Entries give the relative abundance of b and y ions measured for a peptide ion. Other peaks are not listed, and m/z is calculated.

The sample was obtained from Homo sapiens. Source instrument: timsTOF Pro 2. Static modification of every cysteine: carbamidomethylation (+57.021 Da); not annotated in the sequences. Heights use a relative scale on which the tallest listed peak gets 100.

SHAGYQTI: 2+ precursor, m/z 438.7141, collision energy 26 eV
[225.098]=3 "b2",
[233.150]=6 "y2",
[296.135]=4 "b3",
[353.157]=9 "b4",
[516.220]=16 "b5",
[524.271]=2 "y4",
[581.293]=4 "y5",
[644.279]=13 "b6",
[652.330]=100 "y6",
[745.326]=17 "b7"

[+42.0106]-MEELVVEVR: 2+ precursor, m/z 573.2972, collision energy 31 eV
[274.187]=7 "y2",
[303.101]=13 "b2",
[403.230]=23 "y3",
[432.144]=15 "b3",
[502.298]=49 "y4",
[545.228]=12 "b4",
[601.367]=100 "y5",
[644.296]=14 "b5",
[714.451]=27 "y6",
[743.364]=7 "b6",
[843.493]=30 "y7",
[972.536]=6 "y8"

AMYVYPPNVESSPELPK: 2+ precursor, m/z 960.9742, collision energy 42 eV
[357.250]=23 "y3",
[366.148]=8 "b3",
[465.217]=63 "b4",
[583.345]=17 "y5",
[628.280]=100 "b5",
[670.377]=19 "y6",
[725.333]=46 "b6",
[757.409]=17 "y7",
[886.452]=16 "y8",
[1035.497]=6 "b9",
[1196.616]=23 "y11",
[1293.668]=13 "y12",
[1456.732]=15 "y13"